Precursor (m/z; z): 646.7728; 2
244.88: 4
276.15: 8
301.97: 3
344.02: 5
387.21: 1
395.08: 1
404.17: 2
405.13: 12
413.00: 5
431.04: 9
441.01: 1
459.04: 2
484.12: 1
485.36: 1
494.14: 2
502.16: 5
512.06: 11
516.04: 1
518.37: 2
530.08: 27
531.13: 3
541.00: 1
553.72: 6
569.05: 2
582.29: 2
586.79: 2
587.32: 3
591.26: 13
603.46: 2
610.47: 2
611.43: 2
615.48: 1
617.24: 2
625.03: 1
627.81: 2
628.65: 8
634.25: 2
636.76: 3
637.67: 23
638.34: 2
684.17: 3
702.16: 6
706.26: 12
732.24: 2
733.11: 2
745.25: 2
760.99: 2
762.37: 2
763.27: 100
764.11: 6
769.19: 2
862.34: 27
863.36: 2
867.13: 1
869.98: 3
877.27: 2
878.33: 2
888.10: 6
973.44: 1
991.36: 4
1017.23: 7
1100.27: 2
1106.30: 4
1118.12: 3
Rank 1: ADDEVGDWETR
Confidence in the match: 0.99
Mods: none | Mass error: -0.5 ppm | Bonds covered: 8 of 10 | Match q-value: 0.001 | Species: Halobacterium salinarum | Measured neutral mass: 1291.531 Da | Order taken from the database: A1-D2, T10-R11
Assigned peaks: y(6) at 763.27; b(5) at 530.08; y(7) at 862.34; precursor-18^2 at 637.67; y(4) at 591.26; y(3) at 405.13; y(5) at 706.26; b(5)-18 at 512.06; b(4) at 431.04; y(2) at 276.15; b(9) at 1017.23; y(6) iso1 at 764.11; b(7) at 702.16; y(9)^2 at 553.72; a(5) at 502.16; b(4)-18 at 413.00; y(8) at 991.36; y(9) at 1106.30; b(5) iso1 at 531.13; b(3) at 301.97; b(7)-18 at 684.17; y(7) iso1 at 863.36

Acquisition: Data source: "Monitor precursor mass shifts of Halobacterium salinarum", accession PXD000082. Species listed for the study: Halobacterium salinarum and Homo sapiens. The study monitors systematic precursor mass shifts in high-resolution LC-MS/MS proteomics data, using tryptic digests of Halobacterium salinarum NRC-1 lysates, including a gas vesicle-depleted lysate, and human lung adenocarcinoma cell line lysates. This run is a gas vesicle-depleted lysate of H. salinarum NRC-1. Experimental condition: strain: NRC-1; material: gas vesicle-depleted cell lysate; medium: complex Halobacterium medium with trace metals (CM+). The peptides come from proteins digested with trypsin. Note that the data were acquired on LTQ Orbitrap with CID fragmentation. Low-resolution MS/MS; allow 0.5 m/z on fragment masses.